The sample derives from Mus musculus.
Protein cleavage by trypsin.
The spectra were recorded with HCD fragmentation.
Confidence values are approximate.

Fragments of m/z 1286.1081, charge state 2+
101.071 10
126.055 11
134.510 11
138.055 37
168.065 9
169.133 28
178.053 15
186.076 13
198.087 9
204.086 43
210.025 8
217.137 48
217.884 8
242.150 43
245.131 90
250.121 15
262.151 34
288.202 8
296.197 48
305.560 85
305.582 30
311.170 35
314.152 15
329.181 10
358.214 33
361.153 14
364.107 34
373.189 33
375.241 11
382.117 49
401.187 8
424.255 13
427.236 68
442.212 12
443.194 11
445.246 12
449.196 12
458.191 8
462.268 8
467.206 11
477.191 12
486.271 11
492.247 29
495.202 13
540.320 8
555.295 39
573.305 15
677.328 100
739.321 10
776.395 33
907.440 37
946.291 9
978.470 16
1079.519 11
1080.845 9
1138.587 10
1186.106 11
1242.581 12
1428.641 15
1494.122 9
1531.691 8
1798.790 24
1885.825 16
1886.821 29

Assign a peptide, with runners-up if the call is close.
LMLQSISPSDAGEYTAMVGQLECK
How sure: 99%

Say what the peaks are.
ion	m/z
imm. Q	101.071
a2	217.137
b2	245.131
y2	250.121
internal LQS-H2O	311.170
internal LQS	329.181
b3	358.214
y3-H2O	361.153
internal MLQ	373.189
b4	486.271
y4	492.247
b5-H2O	555.295
b5	573.305
y6	677.328
y7	776.395
y8	907.440
y9	978.470
y10	1079.519
y11	1242.581
y13	1428.641
y17	1798.790
y18	1885.825
y18 13C	1886.821

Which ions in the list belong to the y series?
y2, y4, y6, y7, y8, y9, y10, y11, y13, y17 and y18.

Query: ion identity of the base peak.
Ion y6 is the peak at m/z 677.328: the last 6 residues (GQLECK), charge 1+.